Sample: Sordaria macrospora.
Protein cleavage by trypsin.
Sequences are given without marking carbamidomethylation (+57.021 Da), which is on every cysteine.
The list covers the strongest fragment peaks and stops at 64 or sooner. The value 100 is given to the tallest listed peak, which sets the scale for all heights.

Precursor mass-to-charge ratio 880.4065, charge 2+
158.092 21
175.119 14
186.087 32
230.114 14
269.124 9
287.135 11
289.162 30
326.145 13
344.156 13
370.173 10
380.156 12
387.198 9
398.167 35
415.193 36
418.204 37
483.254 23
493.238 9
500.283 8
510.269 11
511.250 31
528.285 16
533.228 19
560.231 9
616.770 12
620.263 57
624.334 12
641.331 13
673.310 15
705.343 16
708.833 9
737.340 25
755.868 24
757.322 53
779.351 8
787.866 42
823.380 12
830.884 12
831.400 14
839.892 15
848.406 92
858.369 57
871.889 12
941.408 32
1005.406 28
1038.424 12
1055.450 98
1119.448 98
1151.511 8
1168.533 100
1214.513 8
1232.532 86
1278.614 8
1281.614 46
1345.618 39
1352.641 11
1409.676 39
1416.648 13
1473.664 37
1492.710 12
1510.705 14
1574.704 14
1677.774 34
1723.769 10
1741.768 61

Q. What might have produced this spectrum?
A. NATGALLNM(+15.99)THSDENR
Conf.: 99%

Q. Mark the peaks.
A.
| m/z | ion |
|---|---|
| 158.092 | a2 |
| 175.119 | y1 |
| 186.087 | b2 |
| 230.114 | internal-ATG |
| 269.124 | b3-18 |
| 287.135 | b3 |
| 289.162 | y2 |
| 326.145 | b4-18 |
| 344.156 | b4 |
| 387.198 | a5 |
| 398.167 | b5-17 |
| 415.193 | b5 |
| 418.204 | y3 |
| 510.269 | b6-18 |
| 511.250 | b6-17 |
| 533.228 | y4 |
| 560.231 | y9(2+) |
| 616.770 | y10(2+) |
| 620.263 | y5 |
| 624.334 | b7-17 |
| 673.310 | y11(2+) |
| 705.343 | y13-64(2+) |
| 708.833 | y12(2+) |
| 737.340 | y13(2+) |
| 755.868 | y14-64(2+) |
| 757.322 | y6 |
| 779.351 | y14-17(2+) |
| 787.866 | y14(2+) |
| 823.380 | y15(2+) |
| 848.406 | prec-64(2+) |
| 858.369 | y7 |
| 871.889 | prec-17(2+) |
| 941.408 | y8-64 |
| 1005.406 | y8 |
| 1055.450 | y9-64 |
| 1119.448 | y9 |
| 1168.533 | y10-64 |
| 1214.513 | y10-18 |
| 1232.532 | y10 |
| 1278.614 | b13-64 |
| 1281.614 | y11-64 |
| 1345.618 | y11 |
| 1409.676 | y13-64 |
| 1416.648 | y12 |
| 1473.664 | y13 |